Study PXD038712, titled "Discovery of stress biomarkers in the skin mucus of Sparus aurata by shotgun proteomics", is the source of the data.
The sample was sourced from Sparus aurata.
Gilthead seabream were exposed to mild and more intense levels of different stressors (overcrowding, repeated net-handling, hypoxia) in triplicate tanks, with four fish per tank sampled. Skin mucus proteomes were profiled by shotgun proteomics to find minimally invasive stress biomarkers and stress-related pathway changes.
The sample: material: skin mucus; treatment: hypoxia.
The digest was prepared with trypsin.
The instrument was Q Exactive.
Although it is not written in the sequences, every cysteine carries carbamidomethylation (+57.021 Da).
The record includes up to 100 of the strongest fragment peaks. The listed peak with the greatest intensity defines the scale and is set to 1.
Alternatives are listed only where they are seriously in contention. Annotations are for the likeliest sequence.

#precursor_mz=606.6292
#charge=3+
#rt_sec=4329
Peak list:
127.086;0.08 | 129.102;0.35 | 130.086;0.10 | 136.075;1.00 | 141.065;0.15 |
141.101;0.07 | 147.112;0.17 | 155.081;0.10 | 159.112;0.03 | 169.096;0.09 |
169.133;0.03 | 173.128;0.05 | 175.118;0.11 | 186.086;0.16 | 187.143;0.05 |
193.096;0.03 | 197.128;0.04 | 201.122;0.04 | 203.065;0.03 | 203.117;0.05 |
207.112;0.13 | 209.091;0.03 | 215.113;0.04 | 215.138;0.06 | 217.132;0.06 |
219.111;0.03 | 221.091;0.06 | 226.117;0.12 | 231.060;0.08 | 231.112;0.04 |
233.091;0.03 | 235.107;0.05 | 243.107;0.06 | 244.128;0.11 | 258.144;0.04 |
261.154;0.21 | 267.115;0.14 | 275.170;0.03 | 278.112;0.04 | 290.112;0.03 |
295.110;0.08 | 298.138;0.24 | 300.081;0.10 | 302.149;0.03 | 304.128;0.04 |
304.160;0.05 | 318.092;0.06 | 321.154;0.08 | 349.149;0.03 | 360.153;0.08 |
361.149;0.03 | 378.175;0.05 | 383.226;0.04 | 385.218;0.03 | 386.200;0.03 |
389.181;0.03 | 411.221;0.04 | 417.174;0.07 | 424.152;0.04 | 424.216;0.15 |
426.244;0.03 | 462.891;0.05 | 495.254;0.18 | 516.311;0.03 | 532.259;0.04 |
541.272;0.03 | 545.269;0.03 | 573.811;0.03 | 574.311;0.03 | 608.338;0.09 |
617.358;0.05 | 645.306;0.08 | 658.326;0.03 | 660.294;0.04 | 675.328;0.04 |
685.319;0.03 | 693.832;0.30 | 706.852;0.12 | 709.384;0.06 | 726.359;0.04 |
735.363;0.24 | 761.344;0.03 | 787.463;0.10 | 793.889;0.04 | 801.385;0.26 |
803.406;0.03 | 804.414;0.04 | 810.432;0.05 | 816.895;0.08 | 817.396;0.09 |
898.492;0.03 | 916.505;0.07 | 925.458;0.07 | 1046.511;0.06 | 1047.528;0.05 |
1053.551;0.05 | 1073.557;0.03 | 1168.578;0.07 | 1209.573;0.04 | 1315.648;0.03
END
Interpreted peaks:
- 147.11: y1
- 261.15: y2
- 424.22: y3
- 495.25: y4
- 608.34: y5
- 709.38: y6
- 810.43: y7
- 925.46: y8
- 1053.55: y9
- 1168.58: y10
- 1315.65: y11
- 658.33: y11²⁺
- 706.85: y12²⁺
- 735.36: y13²⁺
- 816.90: y14²⁺
- 186.09: b3
- 349.15: b4
- 129.10: y1-H2O
- 130.09: y1-NH3
- 244.13: y2-NH3
- 726.36: y13-H2O²⁺
- 321.15: a4
- 302.15: int GPF
- 360.15: int PFD
- 389.18: int AYGP
- 417.17: int GPFD
- 136.08: imm(Y)
- 817.40: y14²⁺ isotope
Candidates, best first:
1) GGAYGPFDKDTTLAYNK (prob. 99%)
Modifications: none
Monoisotopic mass: 1816.8632 Da
Precursor error: +1.4 ppm
Backbone bonds with an ion: 14 of 16
Observed mass: 1816.866 Da